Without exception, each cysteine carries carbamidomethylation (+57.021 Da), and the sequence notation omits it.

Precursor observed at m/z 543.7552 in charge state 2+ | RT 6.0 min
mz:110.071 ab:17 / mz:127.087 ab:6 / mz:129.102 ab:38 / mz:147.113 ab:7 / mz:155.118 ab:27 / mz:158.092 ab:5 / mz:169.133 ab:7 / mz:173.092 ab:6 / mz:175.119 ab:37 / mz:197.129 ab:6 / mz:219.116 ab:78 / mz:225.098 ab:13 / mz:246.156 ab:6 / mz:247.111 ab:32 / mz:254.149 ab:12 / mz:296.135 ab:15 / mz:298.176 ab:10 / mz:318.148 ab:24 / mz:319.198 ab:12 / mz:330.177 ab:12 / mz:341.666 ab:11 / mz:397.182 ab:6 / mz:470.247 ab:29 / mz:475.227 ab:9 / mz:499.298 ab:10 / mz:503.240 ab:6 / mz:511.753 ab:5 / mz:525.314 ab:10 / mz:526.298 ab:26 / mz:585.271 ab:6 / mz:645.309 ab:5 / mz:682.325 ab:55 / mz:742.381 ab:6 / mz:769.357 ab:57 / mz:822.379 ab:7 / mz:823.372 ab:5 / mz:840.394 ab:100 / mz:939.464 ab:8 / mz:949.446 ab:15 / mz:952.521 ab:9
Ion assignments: 175.119 y1, 246.156 y2, 470.247 y4, 585.271 y5, 682.325 y6, 341.666 y6(2+), 769.357 y7, 840.394 y8, 939.464 y9, 247.111 b2, 318.148 b3, 158.092 y1-17, 822.379 y8-18, 823.372 y8-17, 254.149 b3-64, 219.116 a2, 511.753 precursor-64(2+), 225.098 int(SH), 296.135 int(SHA), 110.071 imm H
Matches: {"M[Oxidation]VASPDSHAR": "99%"}
Modified residues: oxidation on M1 | Molecular formula: C43H71N15O16S | Bond coverage: 8 of 9 | Neutral mass: 1085.496 Da | Order taken from the database: S7-H8

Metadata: The sample was obtained from Homo sapiens. The protease here was trypsin. Acquisition: HCD on Q Exactive.